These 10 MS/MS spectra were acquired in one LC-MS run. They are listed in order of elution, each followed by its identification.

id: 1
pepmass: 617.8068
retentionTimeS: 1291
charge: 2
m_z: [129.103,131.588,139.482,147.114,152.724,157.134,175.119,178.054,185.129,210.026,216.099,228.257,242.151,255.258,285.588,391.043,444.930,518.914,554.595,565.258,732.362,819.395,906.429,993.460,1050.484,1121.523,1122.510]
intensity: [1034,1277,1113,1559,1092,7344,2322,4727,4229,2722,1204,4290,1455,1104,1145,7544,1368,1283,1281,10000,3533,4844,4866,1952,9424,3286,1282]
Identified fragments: 175.119 y1, 732.362 y7, 819.395 y8, 906.429 y9, 993.460 y10, 1050.484 y11, 1121.523 y12, 185.129 b2, 242.151 b3, 157.134 a2, 216.099 internal-NT
Top hit: IAGSSSDGANTVR (confident)
Calculated monoisotopic mass: 1233.5949 Da | Error: +3.3 ppm | Stretches of unproven order: D7-V12

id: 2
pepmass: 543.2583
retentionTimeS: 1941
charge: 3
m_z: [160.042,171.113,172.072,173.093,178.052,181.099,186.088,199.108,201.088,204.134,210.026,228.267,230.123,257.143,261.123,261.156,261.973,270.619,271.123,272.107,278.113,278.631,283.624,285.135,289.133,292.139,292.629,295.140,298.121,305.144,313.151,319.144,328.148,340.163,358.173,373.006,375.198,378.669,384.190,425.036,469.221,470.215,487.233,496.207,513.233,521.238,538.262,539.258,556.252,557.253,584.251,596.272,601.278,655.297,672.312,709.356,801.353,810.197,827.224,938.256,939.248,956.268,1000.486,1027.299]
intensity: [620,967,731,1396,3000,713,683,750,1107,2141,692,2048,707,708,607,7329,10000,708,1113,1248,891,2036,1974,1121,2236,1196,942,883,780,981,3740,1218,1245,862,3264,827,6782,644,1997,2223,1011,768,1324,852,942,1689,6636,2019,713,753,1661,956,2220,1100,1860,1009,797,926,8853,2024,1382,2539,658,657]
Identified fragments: 596.272 y5, 709.356 y6, 1000.486 y9, 672.312 y13++, 285.135 b2, 470.215 b4, 557.253 b5, 358.173 y3-H2O, 521.238 y4-H2O, 261.123 y4-H2O++, 270.619 b5-NH3++, 257.143 a2
Top hit: HFANSAPGHIGYNDK (fairly confident)
Calculated monoisotopic mass: 1626.7539 Da | Error: -0.5 ppm | Stretches of unproven order: H1-F2, A3-N4, P7-H9, G11-K15

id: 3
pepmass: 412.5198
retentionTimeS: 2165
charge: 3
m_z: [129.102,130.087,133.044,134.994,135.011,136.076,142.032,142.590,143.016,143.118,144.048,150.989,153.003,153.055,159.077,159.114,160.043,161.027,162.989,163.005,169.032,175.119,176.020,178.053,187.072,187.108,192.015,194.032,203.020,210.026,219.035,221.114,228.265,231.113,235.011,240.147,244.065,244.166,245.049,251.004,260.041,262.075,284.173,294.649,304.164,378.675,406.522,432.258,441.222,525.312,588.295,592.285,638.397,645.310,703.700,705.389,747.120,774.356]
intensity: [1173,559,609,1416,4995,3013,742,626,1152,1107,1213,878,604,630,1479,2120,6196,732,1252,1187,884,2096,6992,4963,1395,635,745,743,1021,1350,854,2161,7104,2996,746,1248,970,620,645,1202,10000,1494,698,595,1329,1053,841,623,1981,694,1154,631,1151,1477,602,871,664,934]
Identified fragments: 175.119 y1, 304.164 y2, 441.222 y3, 221.114 y3++, 588.295 y4, 294.649 y4++, 645.310 y5, 774.356 y6, 378.675 y6-H2O++, 406.522 precursor-H2O+++
Top hit: QFGEEGFHER (fairly confident)
Calculated monoisotopic mass: 1234.5367 Da | Error: +0.7 ppm | Stretches of unproven order: Q1-E4

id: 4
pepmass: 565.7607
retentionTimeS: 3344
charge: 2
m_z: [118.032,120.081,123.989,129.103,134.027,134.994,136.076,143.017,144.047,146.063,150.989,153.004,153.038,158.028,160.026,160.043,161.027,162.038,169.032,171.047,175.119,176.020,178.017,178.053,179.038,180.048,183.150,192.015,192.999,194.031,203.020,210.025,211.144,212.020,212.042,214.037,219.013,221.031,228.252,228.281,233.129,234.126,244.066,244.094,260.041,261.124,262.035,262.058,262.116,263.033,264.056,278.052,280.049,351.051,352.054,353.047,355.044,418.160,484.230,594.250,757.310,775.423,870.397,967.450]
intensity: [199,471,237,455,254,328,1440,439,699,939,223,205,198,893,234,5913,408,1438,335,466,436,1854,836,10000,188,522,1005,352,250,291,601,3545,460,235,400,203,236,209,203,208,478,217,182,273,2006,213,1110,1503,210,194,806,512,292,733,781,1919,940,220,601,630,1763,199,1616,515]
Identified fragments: 175.119 y1, 594.250 y4, 757.310 y5, 870.397 y6, 967.450 y7, 484.230 y7++, 261.124 b2, 233.129 a2, 136.076 Y immonium
Top hit: YPLYC(+57.02)QMR (fairly confident)
Calculated monoisotopic mass: 1129.5049 Da | Error: +1.7 ppm | Stretches of unproven order: C5-M7

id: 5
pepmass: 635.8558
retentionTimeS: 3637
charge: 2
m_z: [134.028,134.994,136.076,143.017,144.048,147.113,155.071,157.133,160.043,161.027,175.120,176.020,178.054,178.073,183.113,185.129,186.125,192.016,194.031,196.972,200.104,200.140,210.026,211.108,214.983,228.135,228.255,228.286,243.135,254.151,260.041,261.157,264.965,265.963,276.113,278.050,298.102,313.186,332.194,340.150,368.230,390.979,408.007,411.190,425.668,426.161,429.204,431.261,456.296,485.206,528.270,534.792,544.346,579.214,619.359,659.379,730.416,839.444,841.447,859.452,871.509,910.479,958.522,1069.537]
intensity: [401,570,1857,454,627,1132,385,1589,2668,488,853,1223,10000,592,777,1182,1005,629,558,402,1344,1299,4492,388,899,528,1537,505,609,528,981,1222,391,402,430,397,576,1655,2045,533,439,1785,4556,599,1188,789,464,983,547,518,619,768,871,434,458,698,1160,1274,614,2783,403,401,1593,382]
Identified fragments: 147.113 y1, 261.157 y2, 332.194 y3, 431.261 y4, 544.346 y5, 659.379 y6, 730.416 y7, 859.452 y8, 958.522 y9, 185.129 b2, 313.186 b3, 841.447 y8-H2O, 534.792 y10-H2O++, 157.133 a2
Top hit: LAQVEADLVANK (confident)
Calculated monoisotopic mass: 1269.6929 Da | Error: +3.3 ppm | Stretches of unproven order: L1-A2

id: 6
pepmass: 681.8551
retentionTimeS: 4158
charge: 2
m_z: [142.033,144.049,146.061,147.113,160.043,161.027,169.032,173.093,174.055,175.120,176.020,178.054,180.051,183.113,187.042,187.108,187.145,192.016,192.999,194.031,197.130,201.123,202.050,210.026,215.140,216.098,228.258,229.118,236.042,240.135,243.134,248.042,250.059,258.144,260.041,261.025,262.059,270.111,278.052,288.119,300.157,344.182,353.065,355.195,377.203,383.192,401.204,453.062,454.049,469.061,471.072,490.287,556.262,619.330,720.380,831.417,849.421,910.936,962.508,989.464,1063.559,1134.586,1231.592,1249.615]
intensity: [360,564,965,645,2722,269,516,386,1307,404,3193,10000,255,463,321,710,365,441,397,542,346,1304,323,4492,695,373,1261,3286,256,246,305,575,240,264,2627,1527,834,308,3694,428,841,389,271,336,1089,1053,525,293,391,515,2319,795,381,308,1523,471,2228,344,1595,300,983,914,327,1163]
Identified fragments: 147.113 y1, 377.203 y3, 490.287 y4, 619.330 y5, 720.380 y6, 849.421 y7, 962.508 y8, 1063.559 y9, 1134.586 y10, 1249.615 y11, 229.118 b2, 300.157 b3, 401.204 b4, 258.144 y2-H2O, 831.417 y7-H2O, 1231.592 y11-H2O, 383.192 b4-H2O, 201.123 a2, 270.111 internal-DAT-H2O, 288.119 internal-DAT, 344.182 internal-TIE
Top hit: IDATIETELTEK (confident)
Calculated monoisotopic mass: 1361.6926 Da | Error: +2.2 ppm | Stretches of unproven order: T10-E11

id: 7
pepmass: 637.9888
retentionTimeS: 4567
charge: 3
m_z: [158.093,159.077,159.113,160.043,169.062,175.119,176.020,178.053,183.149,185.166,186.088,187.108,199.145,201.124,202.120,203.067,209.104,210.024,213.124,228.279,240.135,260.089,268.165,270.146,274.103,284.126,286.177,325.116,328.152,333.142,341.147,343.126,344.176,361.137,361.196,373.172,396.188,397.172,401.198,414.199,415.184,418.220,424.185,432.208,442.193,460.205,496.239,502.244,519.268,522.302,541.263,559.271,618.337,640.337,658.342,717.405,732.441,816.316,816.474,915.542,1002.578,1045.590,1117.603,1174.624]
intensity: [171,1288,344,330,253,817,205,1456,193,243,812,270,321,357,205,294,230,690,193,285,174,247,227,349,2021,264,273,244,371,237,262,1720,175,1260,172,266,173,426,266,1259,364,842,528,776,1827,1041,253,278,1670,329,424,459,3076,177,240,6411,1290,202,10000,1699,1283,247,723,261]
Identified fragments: 175.119 y1, 522.302 y4, 732.441 y6, 1045.590 y9, 186.088 b2, 169.062 b2-NH3, 158.093 a2
Top hit: ANVGDAHAMGQQPISFLR (fairly confident)
Calculated monoisotopic mass: 1910.9421 Da | Error: +1.3 ppm | Stretches of unproven order: A1-N2, V3-M9, G10-Q12, P13-I14, S15-L17
Looks chimeric with: TGDSVVVVTGWR/2 at m/z 638.34, with 159.077 b2, 274.103 b3, 361.137 b4, 418.220 y3, 460.205 b5, 519.268 y4, 559.271 b6, 618.337 y5, 658.342 b7, 717.405 y6, 816.474 y7, 915.542 y8, 1002.578 y9, 1117.603 y10, 1174.624 y11

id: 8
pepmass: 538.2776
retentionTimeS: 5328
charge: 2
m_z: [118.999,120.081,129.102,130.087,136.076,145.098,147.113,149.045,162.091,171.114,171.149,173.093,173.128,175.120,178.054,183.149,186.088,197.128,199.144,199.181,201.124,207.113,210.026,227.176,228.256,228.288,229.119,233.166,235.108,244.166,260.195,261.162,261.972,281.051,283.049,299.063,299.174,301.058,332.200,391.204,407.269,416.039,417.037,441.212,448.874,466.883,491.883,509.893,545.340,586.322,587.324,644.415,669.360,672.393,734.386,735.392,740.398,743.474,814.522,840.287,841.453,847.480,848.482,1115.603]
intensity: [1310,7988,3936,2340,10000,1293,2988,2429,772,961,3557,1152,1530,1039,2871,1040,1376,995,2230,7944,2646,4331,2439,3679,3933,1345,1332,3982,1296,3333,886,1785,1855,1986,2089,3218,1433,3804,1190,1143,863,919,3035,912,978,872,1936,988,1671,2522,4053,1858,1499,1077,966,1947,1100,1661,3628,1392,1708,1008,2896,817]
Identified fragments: 147.113 y1, 260.195 y2, 407.269 y3, 669.360 y5, 740.398 y6, 841.453 y7, 235.108 b2, 129.102 y1-H2O, 130.087 y1-NH3, 207.113 a2, 120.081 F immonium, 136.076 Y immonium
Top hit: YATAFDFIK (confident)
Calculated monoisotopic mass: 1074.5386 Da | Error: +1.9 ppm | Stretches of unproven order: Y1-A2, F5-D6

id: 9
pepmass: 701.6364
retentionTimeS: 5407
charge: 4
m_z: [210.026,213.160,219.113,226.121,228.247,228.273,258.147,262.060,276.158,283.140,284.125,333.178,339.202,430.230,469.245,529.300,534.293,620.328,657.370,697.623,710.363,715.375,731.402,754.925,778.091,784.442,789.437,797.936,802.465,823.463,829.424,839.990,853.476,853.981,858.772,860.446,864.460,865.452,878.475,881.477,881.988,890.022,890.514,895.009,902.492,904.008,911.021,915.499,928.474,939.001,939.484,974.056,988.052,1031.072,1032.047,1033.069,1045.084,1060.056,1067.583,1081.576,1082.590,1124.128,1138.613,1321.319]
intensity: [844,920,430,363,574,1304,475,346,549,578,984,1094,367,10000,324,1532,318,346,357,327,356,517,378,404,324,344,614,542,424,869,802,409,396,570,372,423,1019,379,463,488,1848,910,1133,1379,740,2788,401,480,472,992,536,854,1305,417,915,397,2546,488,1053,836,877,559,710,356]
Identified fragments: 276.158 y2, 333.178 y3, 430.230 y4, 529.300 y5, 715.375 y6, 829.424 y7, 1138.613 y20++, 864.460 y23+++, 213.160 b2, 853.476 b15++, 904.008 b16++, 988.052 b18++, 1045.084 b19++, 258.147 y2-H2O, 902.492 y16-NH3++, 895.009 b16-H2O++, 283.140 internal-PAN, 284.125 internal-PGE, 853.981 b15++ isotope
Top hit: VIDSLQLVDRRPEIATPANWVPGEK (fairly confident)
Calculated monoisotopic mass: 2802.5028 Da | Error: +4.9 ppm | Stretches of unproven order: V1-I2, D3-L5, Q6-A15, P17-A18, E24-K25

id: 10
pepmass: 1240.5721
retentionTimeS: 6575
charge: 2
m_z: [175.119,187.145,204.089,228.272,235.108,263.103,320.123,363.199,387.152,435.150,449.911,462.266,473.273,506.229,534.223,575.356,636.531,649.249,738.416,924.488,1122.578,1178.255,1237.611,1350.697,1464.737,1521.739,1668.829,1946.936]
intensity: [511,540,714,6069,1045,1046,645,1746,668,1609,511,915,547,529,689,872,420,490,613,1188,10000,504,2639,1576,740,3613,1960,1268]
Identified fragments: 175.119 y1, 363.199 y3, 462.266 y4, 575.356 y5, 738.416 y6, 924.488 y8, 1122.578 y10, 1237.611 y11, 1350.697 y12, 1464.737 y13, 1521.739 y14, 1668.829 y15, 1946.936 y17, 263.103 b2, 320.123 b3, 435.150 b4, 534.223 b5, 649.249 b6, 235.108 a2, 506.229 a5, 387.152 internal-GDVD
Top hit: DFGDVDYFGNLDPTGEYIVSTR (confident)
Calculated monoisotopic mass: 2479.1179 Da | Error: +4.7 ppm | Stretches of unproven order: D1-F2, P13-T14, G15-E16, S20-T21

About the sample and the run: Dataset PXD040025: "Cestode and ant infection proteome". Taxon: Temnothorax nylanderi. The study asks how the cestode Anomotaenia brevis changes its ant intermediate host Temnothorax nylanderi, which lives longer and changes behaviour and colour when infected. Haemolymph proteomes of infected ants and uninfected ants were compared to find parasite-secreted proteins and shifts in host proteins. Proteolysis: trypsin. The fragmentation method was HCD, and the measurements were made on Q Exactive HF.